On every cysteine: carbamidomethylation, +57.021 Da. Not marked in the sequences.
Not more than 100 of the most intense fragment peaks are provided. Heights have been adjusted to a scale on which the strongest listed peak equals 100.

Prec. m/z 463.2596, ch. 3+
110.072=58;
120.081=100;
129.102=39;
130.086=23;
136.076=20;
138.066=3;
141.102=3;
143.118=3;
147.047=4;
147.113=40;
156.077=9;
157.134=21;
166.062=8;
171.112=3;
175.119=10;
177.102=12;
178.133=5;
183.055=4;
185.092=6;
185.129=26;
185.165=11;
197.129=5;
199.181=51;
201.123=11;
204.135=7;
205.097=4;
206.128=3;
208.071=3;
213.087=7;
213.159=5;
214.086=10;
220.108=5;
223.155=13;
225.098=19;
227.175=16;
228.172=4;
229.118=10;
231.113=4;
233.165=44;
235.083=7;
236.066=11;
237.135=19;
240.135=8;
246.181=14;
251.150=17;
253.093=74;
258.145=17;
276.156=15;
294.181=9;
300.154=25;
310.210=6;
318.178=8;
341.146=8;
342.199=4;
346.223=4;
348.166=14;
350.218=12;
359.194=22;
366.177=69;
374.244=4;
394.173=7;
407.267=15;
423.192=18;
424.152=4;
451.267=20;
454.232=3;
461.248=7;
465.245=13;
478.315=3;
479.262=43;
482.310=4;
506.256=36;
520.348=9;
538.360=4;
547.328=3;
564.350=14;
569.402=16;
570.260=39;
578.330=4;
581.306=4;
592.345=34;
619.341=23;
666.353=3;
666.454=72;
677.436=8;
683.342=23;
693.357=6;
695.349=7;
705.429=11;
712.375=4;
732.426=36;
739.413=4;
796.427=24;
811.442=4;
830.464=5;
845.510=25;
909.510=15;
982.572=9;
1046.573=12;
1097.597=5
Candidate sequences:
1. LIDHLLIFM(ox)EK (very high)
PTMs: oxidation on M9
Precursor mass error: -0.8 ppm
Explained intensity: 53%
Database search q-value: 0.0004
Precursor neutral mass: 1386.757 Da
Assignments: H immonium = 110.072, F immonium = 120.081, y1-H2O = 129.102, y1-NH3 = 130.086, y1 = 147.113, a2 = 199.181, b2 = 227.175, b4(2+) = 240.135, y2-H2O = 258.145, y2 = 276.156, b3 = 342.199, y3-CH4SO = 359.194, int(IDH) = 366.177, int(LIF) = 374.244, y3 = 423.192, int(FM(ox)E) = 424.152, a4 = 451.267, b4-H2O = 461.248, b4 = 479.262, a5 = 564.350, y4 = 570.260, y9(2+) = 581.306, b5 = 592.345, y5-CH4SO = 619.341, a6 = 677.436, y5 = 683.342, b6 = 705.429, y6-CH4SO = 732.426, y6 = 796.427, y7-CH4SO = 845.510, y7 = 909.510, y8-CH4SO = 982.572, y8 = 1046.573, y9-CH4SO = 1097.597

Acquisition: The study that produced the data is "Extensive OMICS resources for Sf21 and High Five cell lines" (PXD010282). Organisms in this study: Spodoptera frugiperda and Trichoplusia ni. Conditions of this sample: strain: Sf21; material: cells; extract: tryptic peptides, high pH reversed-phase prefractionated; method: MaxQuant Andromeda peak list, HCD FTMS. Proteolysis: trypsin. Where isotope peaks gave a fragment's charge, it was converted to its singly charged m/z.